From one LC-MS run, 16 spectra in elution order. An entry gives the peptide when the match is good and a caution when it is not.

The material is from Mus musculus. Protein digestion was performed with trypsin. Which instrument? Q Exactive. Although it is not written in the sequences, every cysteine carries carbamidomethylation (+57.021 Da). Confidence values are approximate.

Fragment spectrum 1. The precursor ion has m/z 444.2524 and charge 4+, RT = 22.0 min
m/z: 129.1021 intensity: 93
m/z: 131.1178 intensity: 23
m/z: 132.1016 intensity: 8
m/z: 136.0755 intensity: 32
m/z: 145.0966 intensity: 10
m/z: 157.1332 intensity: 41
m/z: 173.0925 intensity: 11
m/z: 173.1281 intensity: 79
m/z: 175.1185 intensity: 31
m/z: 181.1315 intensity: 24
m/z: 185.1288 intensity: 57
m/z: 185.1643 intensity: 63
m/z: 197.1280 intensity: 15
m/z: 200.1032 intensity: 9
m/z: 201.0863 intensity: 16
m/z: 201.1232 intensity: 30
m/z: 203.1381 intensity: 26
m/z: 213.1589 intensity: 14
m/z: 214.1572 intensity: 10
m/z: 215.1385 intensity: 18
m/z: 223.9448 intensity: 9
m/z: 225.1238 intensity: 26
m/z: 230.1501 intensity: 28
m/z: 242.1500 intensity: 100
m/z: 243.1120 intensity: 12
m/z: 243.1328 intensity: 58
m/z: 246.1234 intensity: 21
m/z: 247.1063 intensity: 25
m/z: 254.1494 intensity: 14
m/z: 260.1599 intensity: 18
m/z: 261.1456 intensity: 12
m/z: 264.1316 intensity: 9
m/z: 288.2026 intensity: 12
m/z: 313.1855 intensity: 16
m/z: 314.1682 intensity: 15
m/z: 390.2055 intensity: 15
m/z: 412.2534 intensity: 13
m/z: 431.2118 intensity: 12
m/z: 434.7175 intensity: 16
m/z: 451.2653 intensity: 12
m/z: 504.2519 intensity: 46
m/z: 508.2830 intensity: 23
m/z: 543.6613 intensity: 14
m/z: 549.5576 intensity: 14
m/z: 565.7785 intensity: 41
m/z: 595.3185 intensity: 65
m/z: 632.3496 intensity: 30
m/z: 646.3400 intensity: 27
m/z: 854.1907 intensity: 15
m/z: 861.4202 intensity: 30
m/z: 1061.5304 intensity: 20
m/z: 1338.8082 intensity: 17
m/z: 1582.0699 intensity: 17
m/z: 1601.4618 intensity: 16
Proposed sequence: VLATVTKTVGGDKNGGTR (90%)
Identified fragments: 175.1185 = y1+, 390.2055 = y4+, 504.2519 = y5+, 632.3496 = y6+, 861.4202 = y9+, 431.2118 = y9++, 1061.5304 = y11+, 595.3185 = y12++, 213.1589 = b2+, 185.1643 = a2+

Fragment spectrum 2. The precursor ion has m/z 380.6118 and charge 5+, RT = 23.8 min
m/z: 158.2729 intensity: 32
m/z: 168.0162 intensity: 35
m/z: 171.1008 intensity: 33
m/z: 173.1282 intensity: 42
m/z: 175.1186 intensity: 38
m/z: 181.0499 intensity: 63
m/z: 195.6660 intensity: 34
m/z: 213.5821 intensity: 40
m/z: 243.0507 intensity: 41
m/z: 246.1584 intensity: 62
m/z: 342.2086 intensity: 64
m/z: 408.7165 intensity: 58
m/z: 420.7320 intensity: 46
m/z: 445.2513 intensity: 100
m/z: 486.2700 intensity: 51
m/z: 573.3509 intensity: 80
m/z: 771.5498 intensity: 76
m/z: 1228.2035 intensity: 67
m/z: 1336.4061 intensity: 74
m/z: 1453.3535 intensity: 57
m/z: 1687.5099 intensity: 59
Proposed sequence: RKPDTIEVQQMKAQAR (90%)
Identified fragments: 175.1186 = y1+, 246.1584 = y2+, 445.2513 = y4+, 573.3509 = y5+, 420.7320 = b7++

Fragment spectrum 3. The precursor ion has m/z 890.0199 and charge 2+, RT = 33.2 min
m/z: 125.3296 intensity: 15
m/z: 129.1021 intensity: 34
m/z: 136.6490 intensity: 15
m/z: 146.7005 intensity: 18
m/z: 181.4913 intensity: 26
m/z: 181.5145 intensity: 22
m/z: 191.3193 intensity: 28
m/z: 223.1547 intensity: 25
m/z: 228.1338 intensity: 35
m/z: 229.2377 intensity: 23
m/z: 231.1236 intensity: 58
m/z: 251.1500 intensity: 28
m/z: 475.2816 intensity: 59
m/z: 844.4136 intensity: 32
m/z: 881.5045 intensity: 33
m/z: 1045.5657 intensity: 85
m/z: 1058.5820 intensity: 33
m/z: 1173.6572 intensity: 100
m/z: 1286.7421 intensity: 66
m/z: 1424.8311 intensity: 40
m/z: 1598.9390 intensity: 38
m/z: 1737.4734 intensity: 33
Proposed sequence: VQKHLKALTSELANAR (90%)
Identified fragments: 1045.5657 = y10+, 1173.6572 = y11+, 1286.7421 = y12+, 228.1338 = b2+, 844.4136 = y8-NH3+, 475.2816 = b4-H2O+, 881.5045 = precursor-NH3++, 223.1547 = int. HL-CO, 251.1500 = int. HL

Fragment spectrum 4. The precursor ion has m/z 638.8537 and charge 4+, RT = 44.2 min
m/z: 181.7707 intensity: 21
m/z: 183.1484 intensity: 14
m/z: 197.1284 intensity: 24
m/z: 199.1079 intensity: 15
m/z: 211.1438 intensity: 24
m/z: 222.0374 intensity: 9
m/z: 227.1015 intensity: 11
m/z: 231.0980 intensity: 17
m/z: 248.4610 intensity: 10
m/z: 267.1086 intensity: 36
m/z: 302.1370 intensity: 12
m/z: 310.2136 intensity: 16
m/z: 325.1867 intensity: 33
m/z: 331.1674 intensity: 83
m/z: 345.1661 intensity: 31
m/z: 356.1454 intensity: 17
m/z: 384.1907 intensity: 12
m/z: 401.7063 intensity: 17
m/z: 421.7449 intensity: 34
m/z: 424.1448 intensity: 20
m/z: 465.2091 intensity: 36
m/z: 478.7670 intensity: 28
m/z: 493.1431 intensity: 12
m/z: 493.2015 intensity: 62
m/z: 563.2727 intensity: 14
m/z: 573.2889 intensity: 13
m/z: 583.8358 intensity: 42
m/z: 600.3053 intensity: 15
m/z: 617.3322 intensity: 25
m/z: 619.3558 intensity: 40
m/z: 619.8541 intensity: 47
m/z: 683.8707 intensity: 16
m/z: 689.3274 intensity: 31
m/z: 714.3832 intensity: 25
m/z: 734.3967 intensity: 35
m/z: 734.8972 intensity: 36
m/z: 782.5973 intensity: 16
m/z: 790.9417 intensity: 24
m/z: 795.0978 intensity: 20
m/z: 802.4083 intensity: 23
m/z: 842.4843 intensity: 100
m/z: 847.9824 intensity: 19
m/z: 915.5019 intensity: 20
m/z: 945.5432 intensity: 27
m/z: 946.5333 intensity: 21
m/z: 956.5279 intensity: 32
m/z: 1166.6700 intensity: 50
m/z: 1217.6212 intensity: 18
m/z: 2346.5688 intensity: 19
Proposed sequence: VAPEEHPVLLTEAPLNPKANREK (90%)
Identified fragments: 617.3322 = y5+, 842.4843 = y7+, 421.7449 = y7++, 956.5279 = y8+, 478.7670 = y8++, 1166.6700 = y10+, 583.8358 = y10++, 619.3558 = y11++, 683.8707 = y12++, 734.3967 = y13++, 790.9417 = y14++, 945.5432 = y17++, 600.3053 = y5-NH3+, 302.1370 = int. TEA, 310.2136 = int. PVL, 325.1867 = int. PLN, 356.1454 = int. PEE, 493.2015 = int. PEEH, 689.3274 = int. PEEHPV, 619.8541 = y11++ isotope, 734.8972 = y13++ isotope

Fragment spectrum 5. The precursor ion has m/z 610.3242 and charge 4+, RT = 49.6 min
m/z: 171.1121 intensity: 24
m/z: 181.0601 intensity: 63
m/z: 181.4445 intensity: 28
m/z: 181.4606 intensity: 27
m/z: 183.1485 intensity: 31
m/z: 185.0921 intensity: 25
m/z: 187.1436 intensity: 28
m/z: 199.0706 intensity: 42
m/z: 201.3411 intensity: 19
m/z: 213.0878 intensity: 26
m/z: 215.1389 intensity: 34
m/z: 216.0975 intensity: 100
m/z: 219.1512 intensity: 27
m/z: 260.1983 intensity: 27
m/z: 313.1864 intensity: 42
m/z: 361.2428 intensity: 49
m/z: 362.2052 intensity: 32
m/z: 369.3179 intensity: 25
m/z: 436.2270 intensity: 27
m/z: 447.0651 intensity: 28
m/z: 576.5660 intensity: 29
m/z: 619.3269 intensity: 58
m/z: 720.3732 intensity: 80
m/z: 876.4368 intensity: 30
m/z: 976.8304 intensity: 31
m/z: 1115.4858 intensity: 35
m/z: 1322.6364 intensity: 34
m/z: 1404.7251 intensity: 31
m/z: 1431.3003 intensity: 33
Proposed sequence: SQPSKTLFVKGLSEDTTEETLK (90%)
Identified fragments: 260.1983 = y2+, 361.2428 = y3+, 619.3269 = y5+, 720.3732 = y6+, 1322.6364 = y12+, 216.0975 = b2+, 199.0706 = b2-NH3+, 313.1864 = int. PSK, 362.2052 = int. TLF

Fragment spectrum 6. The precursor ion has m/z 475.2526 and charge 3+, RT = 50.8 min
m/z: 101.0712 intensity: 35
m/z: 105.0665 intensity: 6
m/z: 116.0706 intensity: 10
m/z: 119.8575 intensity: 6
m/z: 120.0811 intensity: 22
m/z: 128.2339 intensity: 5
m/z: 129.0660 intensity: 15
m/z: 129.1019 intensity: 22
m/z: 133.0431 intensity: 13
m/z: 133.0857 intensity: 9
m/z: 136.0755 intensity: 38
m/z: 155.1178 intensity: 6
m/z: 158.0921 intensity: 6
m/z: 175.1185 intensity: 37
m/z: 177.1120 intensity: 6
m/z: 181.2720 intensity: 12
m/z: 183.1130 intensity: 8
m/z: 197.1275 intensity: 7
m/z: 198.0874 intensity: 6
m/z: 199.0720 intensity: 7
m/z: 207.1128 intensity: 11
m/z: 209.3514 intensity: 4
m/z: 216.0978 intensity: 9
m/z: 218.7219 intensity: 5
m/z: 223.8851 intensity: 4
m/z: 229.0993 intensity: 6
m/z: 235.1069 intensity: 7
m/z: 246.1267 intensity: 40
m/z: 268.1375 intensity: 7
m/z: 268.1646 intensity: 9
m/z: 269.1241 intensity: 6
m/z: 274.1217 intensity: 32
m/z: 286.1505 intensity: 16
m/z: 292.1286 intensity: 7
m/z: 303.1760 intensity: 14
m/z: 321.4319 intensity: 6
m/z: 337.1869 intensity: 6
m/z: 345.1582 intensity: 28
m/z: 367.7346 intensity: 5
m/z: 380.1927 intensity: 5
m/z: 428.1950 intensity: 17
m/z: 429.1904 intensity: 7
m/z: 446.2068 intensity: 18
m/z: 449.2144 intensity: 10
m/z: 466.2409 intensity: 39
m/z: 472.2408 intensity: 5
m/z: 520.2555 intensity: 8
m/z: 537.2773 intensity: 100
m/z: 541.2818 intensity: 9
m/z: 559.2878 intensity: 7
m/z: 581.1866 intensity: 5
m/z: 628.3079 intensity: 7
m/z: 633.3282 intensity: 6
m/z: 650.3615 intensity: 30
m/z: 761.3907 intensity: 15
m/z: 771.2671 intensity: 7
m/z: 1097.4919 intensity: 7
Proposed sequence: CLATLSQIAYQR (99%)
Identified fragments: 175.1185 = y1+, 303.1760 = y2+, 466.2409 = y3+, 537.2773 = y4+, 650.3615 = y5+, 274.1217 = b2+, 345.1582 = b3+, 446.2068 = b4+, 559.2878 = b5+, 158.0921 = y1-NH3+, 286.1505 = y2-NH3+, 449.2144 = y3-NH3+, 520.2555 = y4-NH3+, 633.3282 = y5-NH3+, 761.3907 = y6-NH3+, 428.1950 = b4-H2O+, 541.2818 = b5-H2O+, 628.3079 = b6-H2O+, 133.0431 = a1+, 246.1267 = a2+, 198.0874 = int. SQ-H2O, 207.1128 = int. AY-CO, 216.0978 = int. SQ, 235.1069 = int. AY, 292.1286 = int. YQ, 101.0712 = imm(Q), 136.0755 = imm(Y)

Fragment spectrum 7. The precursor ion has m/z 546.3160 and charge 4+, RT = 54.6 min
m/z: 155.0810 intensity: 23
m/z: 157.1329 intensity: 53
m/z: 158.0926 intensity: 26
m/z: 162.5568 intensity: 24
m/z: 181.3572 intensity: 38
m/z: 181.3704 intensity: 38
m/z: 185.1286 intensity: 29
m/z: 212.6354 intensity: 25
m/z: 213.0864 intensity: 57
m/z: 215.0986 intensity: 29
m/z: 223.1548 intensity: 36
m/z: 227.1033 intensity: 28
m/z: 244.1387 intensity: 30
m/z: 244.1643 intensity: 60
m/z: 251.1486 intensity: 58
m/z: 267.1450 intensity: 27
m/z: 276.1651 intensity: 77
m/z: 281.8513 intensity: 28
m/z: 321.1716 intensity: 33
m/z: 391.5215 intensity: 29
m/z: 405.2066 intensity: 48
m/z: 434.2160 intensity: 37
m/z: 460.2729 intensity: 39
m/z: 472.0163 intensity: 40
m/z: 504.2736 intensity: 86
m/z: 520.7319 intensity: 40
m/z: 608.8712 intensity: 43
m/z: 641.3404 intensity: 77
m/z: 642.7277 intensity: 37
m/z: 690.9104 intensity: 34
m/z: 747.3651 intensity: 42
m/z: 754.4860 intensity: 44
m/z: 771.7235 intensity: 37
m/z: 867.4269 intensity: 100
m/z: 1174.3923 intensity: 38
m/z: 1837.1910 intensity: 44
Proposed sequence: LALHILRTQGLVPEHVETR (90%)
Identified fragments: 276.1651 = y2+, 405.2066 = y3+, 504.2736 = y4+, 641.3404 = y5+, 321.1716 = y5++, 867.4269 = y7+, 434.2160 = y7++, 472.0163 = y16++++, 185.1286 = b2+, 608.8712 = b11++, 158.0926 = y1-NH3+, 157.1329 = a2+

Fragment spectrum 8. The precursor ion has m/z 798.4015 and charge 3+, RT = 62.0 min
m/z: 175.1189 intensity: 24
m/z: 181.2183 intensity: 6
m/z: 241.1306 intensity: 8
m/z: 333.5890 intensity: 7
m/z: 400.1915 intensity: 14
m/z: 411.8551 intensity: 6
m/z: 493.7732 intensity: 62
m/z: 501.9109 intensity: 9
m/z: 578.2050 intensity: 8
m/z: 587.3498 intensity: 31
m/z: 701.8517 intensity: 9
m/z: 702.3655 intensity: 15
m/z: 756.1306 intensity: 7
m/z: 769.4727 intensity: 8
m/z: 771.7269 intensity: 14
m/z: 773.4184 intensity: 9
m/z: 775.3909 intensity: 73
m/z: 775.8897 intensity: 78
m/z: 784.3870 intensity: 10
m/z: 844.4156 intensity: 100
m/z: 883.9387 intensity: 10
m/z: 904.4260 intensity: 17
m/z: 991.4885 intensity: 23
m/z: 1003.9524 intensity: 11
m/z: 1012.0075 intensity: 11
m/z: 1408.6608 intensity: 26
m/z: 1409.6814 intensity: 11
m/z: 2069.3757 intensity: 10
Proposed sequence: (+42.01)-ATRGTVTDFPGFDGRADAEVLR (90%)
Identified fragments: 175.1189 = y1+, 587.3498 = y5+, 702.3655 = y6+, 773.4184 = y7+, 493.7732 = y9++, 701.8517 = y13++, 775.3909 = y14++, 1012.0075 = y19++, 844.4156 = b8+, 991.4885 = b9+, 1003.9524 = b19++, 400.1915 = int. DGRA, 775.8897 = y14++ isotope

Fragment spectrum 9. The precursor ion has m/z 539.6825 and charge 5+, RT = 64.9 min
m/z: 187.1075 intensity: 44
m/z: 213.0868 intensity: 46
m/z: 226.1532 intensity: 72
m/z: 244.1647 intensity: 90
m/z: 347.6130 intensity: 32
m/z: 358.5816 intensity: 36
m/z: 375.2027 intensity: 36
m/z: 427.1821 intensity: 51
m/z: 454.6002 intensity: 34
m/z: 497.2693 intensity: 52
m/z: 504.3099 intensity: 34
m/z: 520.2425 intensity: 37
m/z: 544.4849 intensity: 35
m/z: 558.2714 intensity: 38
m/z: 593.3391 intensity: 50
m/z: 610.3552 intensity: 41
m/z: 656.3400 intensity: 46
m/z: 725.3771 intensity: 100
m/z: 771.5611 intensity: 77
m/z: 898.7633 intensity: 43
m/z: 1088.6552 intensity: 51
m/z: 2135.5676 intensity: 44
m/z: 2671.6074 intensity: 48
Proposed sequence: GPKVDIDVPDVDVHGPDWHLKMPK (60%)
Identified fragments: 244.1647 = y2+, 375.2027 = y3+, 497.2693 = b5+, 610.3552 = b6+, 725.3771 = b7+, 226.1532 = y2-H2O+, 427.1821 = int. DVPD

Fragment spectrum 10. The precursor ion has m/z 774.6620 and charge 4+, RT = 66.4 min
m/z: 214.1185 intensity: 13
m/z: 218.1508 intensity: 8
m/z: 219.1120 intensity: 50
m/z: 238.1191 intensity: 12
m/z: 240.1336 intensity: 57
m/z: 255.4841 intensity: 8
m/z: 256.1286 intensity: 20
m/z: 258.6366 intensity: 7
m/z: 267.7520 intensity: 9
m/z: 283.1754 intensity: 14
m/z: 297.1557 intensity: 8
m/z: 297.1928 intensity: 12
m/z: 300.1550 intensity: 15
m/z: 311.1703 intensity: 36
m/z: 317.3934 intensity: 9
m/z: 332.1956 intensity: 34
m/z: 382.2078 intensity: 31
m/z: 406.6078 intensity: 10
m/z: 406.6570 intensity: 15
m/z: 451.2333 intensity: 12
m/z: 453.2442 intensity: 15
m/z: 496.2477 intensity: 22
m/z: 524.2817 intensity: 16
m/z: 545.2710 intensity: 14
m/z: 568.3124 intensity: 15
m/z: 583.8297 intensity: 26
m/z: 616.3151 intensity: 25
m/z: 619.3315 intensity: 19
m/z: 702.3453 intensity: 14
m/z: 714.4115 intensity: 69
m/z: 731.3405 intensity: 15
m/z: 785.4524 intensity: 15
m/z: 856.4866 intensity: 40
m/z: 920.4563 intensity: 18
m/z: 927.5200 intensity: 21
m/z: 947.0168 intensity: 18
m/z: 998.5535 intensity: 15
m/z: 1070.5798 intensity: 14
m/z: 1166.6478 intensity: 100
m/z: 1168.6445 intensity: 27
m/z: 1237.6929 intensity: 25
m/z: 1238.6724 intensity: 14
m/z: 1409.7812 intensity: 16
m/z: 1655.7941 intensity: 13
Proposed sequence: AFLADPSAFAAAAPAAAATTAAPAAAAAPAKAEAK (90%)
Identified fragments: 218.1508 = y2+, 714.4115 = y7+, 785.4524 = y8+, 856.4866 = y9+, 927.5200 = y10+, 998.5535 = y11+, 1166.6478 = y13+, 583.8297 = y13++, 1237.6929 = y14+, 1409.7812 = y16+, 219.1120 = b2+, 332.1956 = b3+, 702.3453 = b7+, 920.4563 = b9+, 214.1185 = int. AAA, 238.1191 = int. PSA-H2O, 240.1336 = int. AAP, 256.1286 = int. PSA, 297.1928 = int. PAK, 300.1550 = int. LAD, 311.1703 = int. AAAP, 382.2078 = int. PAAAA, 453.2442 = int. PAAAAA, 545.2710 = int. PSAFAA, 568.3124 = int. PAKAEA

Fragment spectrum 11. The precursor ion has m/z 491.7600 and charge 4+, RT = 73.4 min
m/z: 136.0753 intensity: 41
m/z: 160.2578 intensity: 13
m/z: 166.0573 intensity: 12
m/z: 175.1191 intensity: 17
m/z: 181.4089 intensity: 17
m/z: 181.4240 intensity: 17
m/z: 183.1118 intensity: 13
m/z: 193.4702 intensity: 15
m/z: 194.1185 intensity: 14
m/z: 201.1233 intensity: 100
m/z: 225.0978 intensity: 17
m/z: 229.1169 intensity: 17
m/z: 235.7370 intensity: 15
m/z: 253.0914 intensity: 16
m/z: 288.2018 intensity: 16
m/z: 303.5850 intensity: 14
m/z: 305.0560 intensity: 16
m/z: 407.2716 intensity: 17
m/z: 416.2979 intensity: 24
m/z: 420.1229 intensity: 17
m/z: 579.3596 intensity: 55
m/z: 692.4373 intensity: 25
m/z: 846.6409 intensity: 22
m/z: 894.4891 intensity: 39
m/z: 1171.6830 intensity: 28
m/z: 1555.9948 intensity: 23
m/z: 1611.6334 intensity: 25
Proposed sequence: DLISHDELFSDIYKIR (90%)
Identified fragments: 175.1191 = y1+, 288.2018 = y2+, 416.2979 = y3+, 579.3596 = y4+, 692.4373 = y5+, 894.4891 = y7+, 229.1169 = b2+, 201.1233 = a2+, 225.0978 = int. SH, 253.0914 = int. HD, 136.0753 = imm(Y)

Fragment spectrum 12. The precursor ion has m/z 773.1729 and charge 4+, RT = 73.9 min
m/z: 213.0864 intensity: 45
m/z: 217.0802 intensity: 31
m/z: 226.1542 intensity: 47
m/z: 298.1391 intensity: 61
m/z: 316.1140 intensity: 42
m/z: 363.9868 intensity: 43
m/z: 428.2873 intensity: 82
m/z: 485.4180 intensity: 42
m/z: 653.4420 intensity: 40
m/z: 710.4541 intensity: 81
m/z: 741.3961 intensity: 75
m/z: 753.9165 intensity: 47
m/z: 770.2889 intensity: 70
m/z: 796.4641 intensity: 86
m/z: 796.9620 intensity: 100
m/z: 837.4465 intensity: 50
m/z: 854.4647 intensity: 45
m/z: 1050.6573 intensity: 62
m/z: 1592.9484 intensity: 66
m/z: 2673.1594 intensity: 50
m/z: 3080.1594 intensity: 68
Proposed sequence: QGKAQVEIITDGEEPAEMIQVLGPKPALK (90%)
Identified fragments: 428.2873 = y4+, 653.4420 = y6+, 710.4541 = y7+, 1050.6573 = y10+, 796.4641 = y15++, 741.3961 = b7+, 854.4647 = b8+, 837.4465 = b8-NH3+, 217.0802 = int. TD, 226.1542 = int. PK, 298.1391 = int. EPA, 316.1140 = int. GEE, 796.9620 = y15++ isotope

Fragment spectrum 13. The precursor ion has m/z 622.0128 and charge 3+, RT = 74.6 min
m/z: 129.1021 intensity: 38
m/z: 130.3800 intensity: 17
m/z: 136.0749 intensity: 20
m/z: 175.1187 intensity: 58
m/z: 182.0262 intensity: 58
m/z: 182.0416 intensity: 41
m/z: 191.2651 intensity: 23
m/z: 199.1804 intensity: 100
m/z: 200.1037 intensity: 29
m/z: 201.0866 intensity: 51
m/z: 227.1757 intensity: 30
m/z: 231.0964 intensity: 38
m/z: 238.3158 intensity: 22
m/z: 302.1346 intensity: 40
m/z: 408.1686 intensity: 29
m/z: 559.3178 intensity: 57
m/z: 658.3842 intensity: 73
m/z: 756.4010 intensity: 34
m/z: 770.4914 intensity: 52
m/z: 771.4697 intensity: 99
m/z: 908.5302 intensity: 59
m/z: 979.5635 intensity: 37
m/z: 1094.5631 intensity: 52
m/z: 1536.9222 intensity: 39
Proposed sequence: ILTEAEIDAHLVALAER (90%)
Identified fragments: 175.1187 = y1+, 559.3178 = y5+, 658.3842 = y6+, 771.4697 = y7+, 908.5302 = y8+, 979.5635 = y9+, 227.1757 = b2+, 199.1804 = a2+, 201.0866 = int. EA, 231.0964 = int. TE, 302.1346 = int. TEA

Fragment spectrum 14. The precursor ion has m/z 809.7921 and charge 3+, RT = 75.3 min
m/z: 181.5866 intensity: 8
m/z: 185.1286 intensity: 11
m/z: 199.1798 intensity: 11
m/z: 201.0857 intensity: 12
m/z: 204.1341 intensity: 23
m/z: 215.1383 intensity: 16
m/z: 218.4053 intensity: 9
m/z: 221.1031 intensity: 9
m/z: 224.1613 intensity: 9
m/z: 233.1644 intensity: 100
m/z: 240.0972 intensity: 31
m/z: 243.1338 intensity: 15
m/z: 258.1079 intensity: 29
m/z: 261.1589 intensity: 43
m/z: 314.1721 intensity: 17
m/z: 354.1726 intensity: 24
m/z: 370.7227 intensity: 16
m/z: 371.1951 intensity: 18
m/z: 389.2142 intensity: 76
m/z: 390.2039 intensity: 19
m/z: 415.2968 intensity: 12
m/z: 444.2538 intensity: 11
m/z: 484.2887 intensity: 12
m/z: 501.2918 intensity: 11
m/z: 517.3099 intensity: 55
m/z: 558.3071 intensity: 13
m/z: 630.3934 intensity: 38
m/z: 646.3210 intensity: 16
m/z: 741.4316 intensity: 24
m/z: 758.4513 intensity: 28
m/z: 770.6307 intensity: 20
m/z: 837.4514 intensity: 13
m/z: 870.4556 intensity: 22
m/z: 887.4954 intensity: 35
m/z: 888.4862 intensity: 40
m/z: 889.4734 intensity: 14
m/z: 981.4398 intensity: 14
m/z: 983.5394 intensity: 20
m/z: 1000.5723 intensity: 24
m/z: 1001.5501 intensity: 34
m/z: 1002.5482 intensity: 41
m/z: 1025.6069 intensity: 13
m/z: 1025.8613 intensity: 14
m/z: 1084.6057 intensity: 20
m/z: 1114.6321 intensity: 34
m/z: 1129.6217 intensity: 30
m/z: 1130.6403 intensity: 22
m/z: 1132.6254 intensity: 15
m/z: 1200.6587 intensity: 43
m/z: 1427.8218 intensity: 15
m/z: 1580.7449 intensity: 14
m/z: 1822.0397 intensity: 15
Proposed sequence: FLEQQNKILLAELEQLKGQGK (99%)
Identified fragments: 204.1341 = y2+, 389.2142 = y4+, 517.3099 = y5+, 630.3934 = y6+, 758.4513 = y7+, 887.4954 = y8+, 444.2538 = y8++, 1000.5723 = y9+, 1129.6217 = y10+, 1200.6587 = y11+, 261.1589 = b2+, 390.2039 = b3+, 646.3210 = b5+, 1001.5501 = b8+, 1114.6321 = b9+, 741.4316 = y7-NH3+, 870.4556 = b7-H2O+, 983.5394 = b8-H2O+, 1132.6254 = b20-NH3++, 233.1644 = a2+, 185.1286 = int. LA, 201.0857 = int. AE, 215.1383 = int. LE-CO, 240.0972 = int. EQ-H2O, 243.1338 = int. LE, 258.1079 = int. EQ, 314.1721 = int. LAE, 371.1951 = int. LEQ, 484.2887 = int. QNKI, 1002.5482 = b8+ isotope

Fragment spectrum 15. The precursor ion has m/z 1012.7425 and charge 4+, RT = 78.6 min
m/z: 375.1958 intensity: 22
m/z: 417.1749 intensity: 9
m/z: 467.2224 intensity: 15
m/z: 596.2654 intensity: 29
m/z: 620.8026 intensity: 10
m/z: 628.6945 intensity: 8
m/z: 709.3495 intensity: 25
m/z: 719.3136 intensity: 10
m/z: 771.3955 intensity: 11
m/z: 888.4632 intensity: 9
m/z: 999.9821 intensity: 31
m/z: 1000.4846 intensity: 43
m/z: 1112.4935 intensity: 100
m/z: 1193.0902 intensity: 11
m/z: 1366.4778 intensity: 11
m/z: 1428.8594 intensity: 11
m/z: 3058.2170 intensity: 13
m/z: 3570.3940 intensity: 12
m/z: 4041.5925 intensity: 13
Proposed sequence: (+42.01)-STVHEILCKLSLEGDHSTPPSAYGSVKPYTNFDAER (60%)
Identified fragments: 375.1958 = y3+, 1112.4935 = y9+, 620.8026 = y10++, 999.9821 = y18++, 467.2224 = b4+, 596.2654 = b5+, 709.3495 = b6+, 1193.0902 = b22-NH3++, 1000.4846 = y18++ isotope

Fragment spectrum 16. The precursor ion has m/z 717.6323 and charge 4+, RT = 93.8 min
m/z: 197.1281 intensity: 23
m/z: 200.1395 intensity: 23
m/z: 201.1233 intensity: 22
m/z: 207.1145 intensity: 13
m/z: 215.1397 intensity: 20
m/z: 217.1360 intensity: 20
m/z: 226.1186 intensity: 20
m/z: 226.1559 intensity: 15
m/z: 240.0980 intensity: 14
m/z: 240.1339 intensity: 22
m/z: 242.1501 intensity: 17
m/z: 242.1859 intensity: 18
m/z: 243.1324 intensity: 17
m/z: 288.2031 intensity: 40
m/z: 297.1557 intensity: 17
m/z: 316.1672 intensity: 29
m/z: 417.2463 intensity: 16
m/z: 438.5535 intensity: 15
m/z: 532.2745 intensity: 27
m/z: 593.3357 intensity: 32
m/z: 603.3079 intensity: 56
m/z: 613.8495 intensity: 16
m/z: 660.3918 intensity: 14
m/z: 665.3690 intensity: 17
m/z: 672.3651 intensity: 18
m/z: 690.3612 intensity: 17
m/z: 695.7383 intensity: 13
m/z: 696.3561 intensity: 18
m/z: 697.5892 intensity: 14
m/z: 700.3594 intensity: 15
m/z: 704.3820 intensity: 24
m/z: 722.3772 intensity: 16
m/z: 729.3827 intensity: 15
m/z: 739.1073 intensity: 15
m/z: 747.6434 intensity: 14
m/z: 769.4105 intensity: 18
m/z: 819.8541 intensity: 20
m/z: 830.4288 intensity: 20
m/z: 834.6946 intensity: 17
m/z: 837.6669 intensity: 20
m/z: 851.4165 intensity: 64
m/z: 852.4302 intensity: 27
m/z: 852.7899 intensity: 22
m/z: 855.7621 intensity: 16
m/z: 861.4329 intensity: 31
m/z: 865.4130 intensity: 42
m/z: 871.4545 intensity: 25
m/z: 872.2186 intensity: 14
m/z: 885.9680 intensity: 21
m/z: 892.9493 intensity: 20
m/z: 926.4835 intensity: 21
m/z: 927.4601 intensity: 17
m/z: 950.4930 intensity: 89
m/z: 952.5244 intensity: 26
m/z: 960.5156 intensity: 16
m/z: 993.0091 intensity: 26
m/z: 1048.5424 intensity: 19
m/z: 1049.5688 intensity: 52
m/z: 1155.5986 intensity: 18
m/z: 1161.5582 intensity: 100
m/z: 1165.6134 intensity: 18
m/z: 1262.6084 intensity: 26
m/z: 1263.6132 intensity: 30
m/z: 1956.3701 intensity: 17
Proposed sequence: ALTGHLEEVVLAMLKTPAQFDADELR (99%)
Identified fragments: 288.2031 = y2+, 417.2463 = y3+, 532.2745 = y4+, 603.3079 = y5+, 865.4130 = y7+, 1161.5582 = y10+, 1262.6084 = y11+, 861.4329 = y23+++, 593.3357 = b6+, 722.3772 = b7+, 851.4165 = b8+, 950.4930 = b9+, 1049.5688 = b10+, 704.3820 = b7-H2O+, 297.1557 = int. PAQ, 316.1672 = int. LAM, 1263.6132 = y11+ isotope